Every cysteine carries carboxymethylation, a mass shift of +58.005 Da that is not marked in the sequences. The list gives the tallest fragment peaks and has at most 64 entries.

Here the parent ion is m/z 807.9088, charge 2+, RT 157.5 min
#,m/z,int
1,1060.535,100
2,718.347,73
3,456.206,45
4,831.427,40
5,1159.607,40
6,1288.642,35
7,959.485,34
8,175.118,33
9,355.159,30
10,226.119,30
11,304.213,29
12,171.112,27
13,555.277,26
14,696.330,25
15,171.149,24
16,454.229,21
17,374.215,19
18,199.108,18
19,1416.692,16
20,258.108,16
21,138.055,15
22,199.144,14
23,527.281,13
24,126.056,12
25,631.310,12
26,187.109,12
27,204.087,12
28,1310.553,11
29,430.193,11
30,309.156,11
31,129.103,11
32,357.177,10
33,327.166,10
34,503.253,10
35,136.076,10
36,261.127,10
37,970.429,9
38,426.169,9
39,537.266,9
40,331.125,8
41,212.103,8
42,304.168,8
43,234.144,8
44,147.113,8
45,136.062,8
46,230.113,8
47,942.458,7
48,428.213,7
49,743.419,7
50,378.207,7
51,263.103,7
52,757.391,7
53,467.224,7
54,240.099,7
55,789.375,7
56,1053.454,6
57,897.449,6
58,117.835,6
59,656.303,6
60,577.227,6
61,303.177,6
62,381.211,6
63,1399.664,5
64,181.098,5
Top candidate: TPQEVTQISQEAQR (prob. 99%)
Mods: none
Molecular formula: C66H111N21O26
Error: +1.3 ppm
Backbone bonds with an ion: 13 of 13
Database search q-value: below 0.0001
Protein's organism: Callithrix jacchus
Neutral mass: 1613.803 Da
Stretches of unproven order: none
Fragment annotation:
ion	m/z
a2	171.112
y1	175.118
b2-H2O	181.098
b2	199.108
internal-TQ-H2O	212.103
internal-PQ	226.119
internal-TQ	230.113
internal-QE-H2O	240.099
internal-QE	258.108
y2	303.177
b3-H2O	309.156
b3	327.166
internal-PQE	355.159
internal-QEV	357.177
y3	374.215
a4	428.213
internal-PQEV	454.229
b4	456.206
y4	503.253
a5	527.281
b5-H2O	537.266
b5	555.277
y5	631.310
y6	718.347
y13++	757.391
y7	831.427
y8-NH3	942.458
y8	959.485
y9	1060.535
y10	1159.607
y11	1288.642
y12-NH3	1399.664
y12	1416.692

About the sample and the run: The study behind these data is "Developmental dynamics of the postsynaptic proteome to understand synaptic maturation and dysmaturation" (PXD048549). Species listed for the study: Callithrix jacchus and Mus musculus. The study tracks how the protein composition of the postsynaptic density changes during brain development in mice (2 to 12 weeks) and common marmosets (0 to 24 months) using label-free proteomics of purified postsynaptic density fractions. This dataset holds a single marmoset brain run, so it supports no within-dataset comparison. Experimental condition: health: normal; time: adult; extract: postsynaptic density fraction. Proteolysis was carried out with trypsin. Acquisition details: instrument Q Exactive HF-X, fragmentation HCD.